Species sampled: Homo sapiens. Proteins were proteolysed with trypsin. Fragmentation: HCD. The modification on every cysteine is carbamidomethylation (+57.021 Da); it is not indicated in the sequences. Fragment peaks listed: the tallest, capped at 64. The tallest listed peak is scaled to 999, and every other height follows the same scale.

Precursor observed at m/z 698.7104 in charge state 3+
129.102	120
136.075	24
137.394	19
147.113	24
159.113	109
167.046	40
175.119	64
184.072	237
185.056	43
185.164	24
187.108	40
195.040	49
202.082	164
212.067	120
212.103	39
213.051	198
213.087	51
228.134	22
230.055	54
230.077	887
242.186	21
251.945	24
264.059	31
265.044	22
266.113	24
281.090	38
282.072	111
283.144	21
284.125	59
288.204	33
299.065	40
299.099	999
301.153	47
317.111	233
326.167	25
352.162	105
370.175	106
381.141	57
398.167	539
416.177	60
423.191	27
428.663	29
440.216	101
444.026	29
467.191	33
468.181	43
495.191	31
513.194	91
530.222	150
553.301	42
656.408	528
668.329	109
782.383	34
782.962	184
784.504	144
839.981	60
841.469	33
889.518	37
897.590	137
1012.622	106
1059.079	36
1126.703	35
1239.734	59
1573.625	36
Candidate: NDSVNPDINIDLKPTAVLR
Chance of being right: 0.99
Protein's organism: Homo sapiens
Precursor neutral mass: 2093.109 Da
Stretches of unproven order: N1-D2, P6-I8, N9-I10, P14-V17
Peak assignments: 159.11 = internal SV-CO; 175.12 = y1; 187.11 = internal SV; 202.08 = a2; 212.07 = b2-H2O; 212.10 = internal NP; 213.05 = b2-NH3; 213.09 = internal PD; 228.13 = internal IN; 230.08 = b2; 242.19 = internal LK; 288.20 = y2; 299.10 = b3-H2O; 301.15 = internal SVN; 317.11 = b3; 398.17 = b4-H2O; 416.18 = b4; 440.22 = internal NPDI; 513.19 = b5-NH3; 530.22 = b5; 553.30 = internal PDINI; 656.41 = y6; 668.33 = internal PDINID; 782.96 = y14(2+); 784.50 = y7; 839.98 = y15(2+); 889.52 = y16(2+); 897.59 = y8; 1012.62 = y9; 1239.73 = y11